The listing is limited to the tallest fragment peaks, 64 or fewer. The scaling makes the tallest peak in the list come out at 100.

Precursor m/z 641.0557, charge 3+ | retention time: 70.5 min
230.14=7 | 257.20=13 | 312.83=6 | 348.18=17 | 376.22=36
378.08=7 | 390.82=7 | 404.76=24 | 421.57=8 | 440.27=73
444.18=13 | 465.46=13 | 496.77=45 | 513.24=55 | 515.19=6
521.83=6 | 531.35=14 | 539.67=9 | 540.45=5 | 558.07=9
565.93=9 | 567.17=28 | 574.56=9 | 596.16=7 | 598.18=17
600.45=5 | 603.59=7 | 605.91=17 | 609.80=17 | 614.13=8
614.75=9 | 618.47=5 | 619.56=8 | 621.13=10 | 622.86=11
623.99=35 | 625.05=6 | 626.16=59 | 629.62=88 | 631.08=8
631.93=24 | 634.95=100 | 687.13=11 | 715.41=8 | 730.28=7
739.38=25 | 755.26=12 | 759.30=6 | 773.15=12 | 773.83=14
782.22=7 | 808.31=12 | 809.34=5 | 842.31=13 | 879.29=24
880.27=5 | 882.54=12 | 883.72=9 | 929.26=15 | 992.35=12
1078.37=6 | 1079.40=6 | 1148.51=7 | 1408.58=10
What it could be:
* [TMT6plex]-TLPGPLALSSLEHK[TMT6plex] - very high
Mods: a TMT 6/10/11-plex tag on the N-terminus and a TMT 6/10/11-plex tag on K14
Calculated monoisotopic mass: 1920.1450 Da
Precursor mass error: +0.1 ppm
Protein match: Calmodulin-regulated spectrin-associated protein 3 (Camsap3, Q80VC9)
Taxon: Mus musculus
Interpreted peaks: {"y(2)²⁺": 257.20, "y(7)³⁺ or b(5)²⁺": 348.18, "y(1)": 376.22, "y(4)²⁺": 378.08, "b(6)²⁺": 404.76, "y(5)²⁺": 421.57, "b(7)²⁺": 440.27, "b(2)": 444.18, "b(8)²⁺": 496.77, "y(2) or a(3)": 513.24, "y(7)²⁺": 521.83, "b(4)": 598.18, "y(9)²⁺": 614.13, "precursor-H2O³⁺": 634.95, "y(12)-H2O²⁺": 730.28, "y(12)²⁺": 739.38, "y(4)": 755.26, "b(13)²⁺": 773.83, "b(6)": 808.31, "b(6) 13C": 809.34, "y(5)": 842.31, "b(7)": 879.29, "b(7) 13C": 880.27, "y(6)": 929.26, "b(8)": 992.35, "b(10)-H2O": 1148.51, "b(12)": 1408.58}

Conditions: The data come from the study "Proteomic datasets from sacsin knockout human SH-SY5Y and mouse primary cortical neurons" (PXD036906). The analysed material came from Mus musculus. Proteolysis: trypsin. Ions fragmented via CID. MS2 resolution: low (0.5 m/z tolerance).